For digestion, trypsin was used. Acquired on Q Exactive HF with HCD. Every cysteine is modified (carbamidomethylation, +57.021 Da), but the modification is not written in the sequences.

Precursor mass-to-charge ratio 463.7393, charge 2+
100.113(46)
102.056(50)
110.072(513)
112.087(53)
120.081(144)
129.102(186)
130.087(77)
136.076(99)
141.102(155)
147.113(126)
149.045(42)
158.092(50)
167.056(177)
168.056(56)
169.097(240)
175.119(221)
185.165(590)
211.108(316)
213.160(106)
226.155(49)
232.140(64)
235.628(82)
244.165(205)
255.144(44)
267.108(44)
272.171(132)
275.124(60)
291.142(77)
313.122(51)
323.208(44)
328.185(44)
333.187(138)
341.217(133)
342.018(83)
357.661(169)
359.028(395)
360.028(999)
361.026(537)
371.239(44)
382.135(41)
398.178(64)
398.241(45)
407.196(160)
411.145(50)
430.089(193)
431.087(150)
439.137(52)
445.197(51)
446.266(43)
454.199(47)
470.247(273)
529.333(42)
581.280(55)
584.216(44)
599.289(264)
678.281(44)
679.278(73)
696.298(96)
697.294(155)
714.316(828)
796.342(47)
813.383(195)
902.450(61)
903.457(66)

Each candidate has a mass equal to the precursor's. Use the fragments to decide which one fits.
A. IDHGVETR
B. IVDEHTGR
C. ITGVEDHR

Answer: B
Matched b and y ion counts: 3 for A, 12 for B and 3 for C.

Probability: 99%
Annotated peaks: 175.119: y1; 232.140: y2; 333.187: y3; 470.247: y4; 235.628: y4 2+; 599.289: y5; 714.316: y6; 357.661: y6 2+; 813.383: y7; 407.196: y7 2+; 213.160: b2; 328.185: b3; 158.092: y1-NH3; 581.280: y5-H2O; 291.142: y5-H2O 2+; 696.298: y6-H2O; 697.294: y6-NH3; 185.165: a2; 267.108: internal-EH; 382.135: internal-DEH; 102.056: Imm-E; 110.072: Imm-H; 112.087: Imm-R-NH3